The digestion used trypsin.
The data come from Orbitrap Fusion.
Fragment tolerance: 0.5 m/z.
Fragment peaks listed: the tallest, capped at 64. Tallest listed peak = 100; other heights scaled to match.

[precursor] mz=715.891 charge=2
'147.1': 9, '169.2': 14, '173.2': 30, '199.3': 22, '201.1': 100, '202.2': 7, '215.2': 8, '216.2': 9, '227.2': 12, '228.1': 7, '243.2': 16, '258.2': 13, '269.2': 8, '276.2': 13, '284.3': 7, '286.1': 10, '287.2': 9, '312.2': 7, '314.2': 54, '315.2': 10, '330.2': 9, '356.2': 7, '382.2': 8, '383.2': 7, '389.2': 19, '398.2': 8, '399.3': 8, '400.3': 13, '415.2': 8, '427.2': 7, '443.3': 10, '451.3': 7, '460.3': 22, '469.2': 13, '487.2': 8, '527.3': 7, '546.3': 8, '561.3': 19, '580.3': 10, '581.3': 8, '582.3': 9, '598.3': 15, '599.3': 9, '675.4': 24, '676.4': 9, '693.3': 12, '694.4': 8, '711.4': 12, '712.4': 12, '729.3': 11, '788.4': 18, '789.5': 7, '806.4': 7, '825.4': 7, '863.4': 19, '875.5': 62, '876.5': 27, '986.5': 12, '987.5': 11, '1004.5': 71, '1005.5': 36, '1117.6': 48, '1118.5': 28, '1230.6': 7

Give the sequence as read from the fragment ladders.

Given a precursor m/z of 715.891 and a charge of 2+, the neutral mass equals 1429.767 Da.

y ions read from the C-terminal end; the starting point is water plus a proton (19.018):
y1 147.1: +128.1 = K/Q
y2 276.2: +129.1 = E
y3 389.2: +113.0 = L/I
y4 460.3: +71.1 = A
y5 561.3: +101.0 = T
y6 675.4: +114.1 = N
y7 788.4: +113.0 = L/I
y8 875.5: +87.1 = S
y9 1004.5: +129.0 = E
y10 1117.6: +113.1 = L/I
y11 1230.6: +113.0 = L/I
MH+ - last y ion: 200.2 = perhaps A + E, or L/I + S, or T + V (order unknown)

The b ladder begins at 1.007 (a proton) and is read from the N-terminus:
b2 201.1: +200.1 = perhaps A + E, or L/I + S, or T + V (order unknown)
b3 314.2: +113.1 = L/I
b4 427.2: +113.0 = L/I

From these steps alone: [gap 200.1]LLESLNTALE(K/Q). Read L as L or I.

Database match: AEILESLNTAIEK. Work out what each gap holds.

200.1 Da is AE, whose residues add up to 200.080.
The whole peptide comes to 1429.766 Da, against 1429.767 measured.

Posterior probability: 99%
Interpreted peaks: {"y1+": 147.1, "a2+": 173.2, "b2+": 201.1, "y2-H2O+": 258.2, "y2+": 276.2, "a3+": 286.1, "b3+": 314.2, "y3+": 389.2, "b4+": 427.2, "y4-NH3+": 443.3, "y4+": 460.3, "y5+": 561.3, "y6+": 675.4, "y6+ isotope": 676.4, "y7+": 788.4, "y7+ isotope": 789.5, "y8+": 875.5, "y8+ isotope": 876.5, "y9-H2O+": 986.5, "y9+": 1004.5, "y9+ isotope": 1005.5, "y10+": 1117.6, "y10+ isotope": 1118.5, "y11+": 1230.6}